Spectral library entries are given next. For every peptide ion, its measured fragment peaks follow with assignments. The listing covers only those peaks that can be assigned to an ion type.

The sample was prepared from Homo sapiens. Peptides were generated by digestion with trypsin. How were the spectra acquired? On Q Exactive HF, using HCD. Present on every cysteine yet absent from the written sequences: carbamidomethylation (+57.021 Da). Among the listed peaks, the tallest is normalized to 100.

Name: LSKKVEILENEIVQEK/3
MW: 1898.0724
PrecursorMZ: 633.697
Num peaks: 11
147.1132 43 y1
173.1288 100 a2
201.1243 27 b2
258.1441 35 y2-H2O
404.2137 38 y3
503.2842 85 y4
616.3646 53 y5
745.4019 30 y6
798.5092 48 b7
859.4496 64 y7
988.4855 42 y8
Probability: 99%